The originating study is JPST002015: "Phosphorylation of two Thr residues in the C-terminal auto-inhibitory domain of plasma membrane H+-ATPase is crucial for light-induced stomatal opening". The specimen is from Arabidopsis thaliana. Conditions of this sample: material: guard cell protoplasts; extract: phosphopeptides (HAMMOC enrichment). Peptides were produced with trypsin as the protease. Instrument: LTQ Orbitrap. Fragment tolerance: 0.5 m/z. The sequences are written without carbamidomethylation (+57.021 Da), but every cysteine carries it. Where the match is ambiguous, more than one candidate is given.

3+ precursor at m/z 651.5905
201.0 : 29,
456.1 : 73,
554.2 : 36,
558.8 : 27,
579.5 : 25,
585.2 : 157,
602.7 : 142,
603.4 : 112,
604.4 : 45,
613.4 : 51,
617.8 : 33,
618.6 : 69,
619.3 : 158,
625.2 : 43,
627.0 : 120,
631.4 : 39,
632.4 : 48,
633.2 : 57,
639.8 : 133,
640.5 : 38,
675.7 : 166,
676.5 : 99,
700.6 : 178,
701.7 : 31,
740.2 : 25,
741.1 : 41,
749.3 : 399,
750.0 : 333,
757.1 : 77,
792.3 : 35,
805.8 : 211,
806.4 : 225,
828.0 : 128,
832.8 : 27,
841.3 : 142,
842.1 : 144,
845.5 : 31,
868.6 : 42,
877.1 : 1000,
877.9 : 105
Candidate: AEAALFSFNS[Phospho]SDHS[Phospho]PGR
Match confidence: 45%
Could also be: AEAALFSFNSS[Phospho]DHS[Phospho]PGR (35%); AEAALFS[Phospho]FNSSDHS[Phospho]PGR (15%)
The fragments leave the site open.
Neutral mass: 1951.750 Da
Peak annotations under the best match: 201.0 -> b(2), 456.1 -> b(5), 554.2 -> b(11)-H3PO4(2+), 558.8 -> y(9)(2+), 585.2 -> b(6)-H2O or y(15)(3+), 603.4 -> b(6) or b(11)(2+), 619.3 -> prec-H3PO4(3+), 627.0 -> y(11)-H3PO4(2+), 632.4 -> y(10)(2+), 633.2 -> y(5), 675.7 -> y(11)(2+), 749.3 -> y(12)(2+), 757.1 -> y(13)-H3PO4(2+), 792.3 -> y(14)-H3PO4(2+), 805.8 -> y(13)(2+), 828.0 -> y(15)-H3PO4(2+), 841.3 -> y(14)(2+), 877.1 -> y(15)(2+)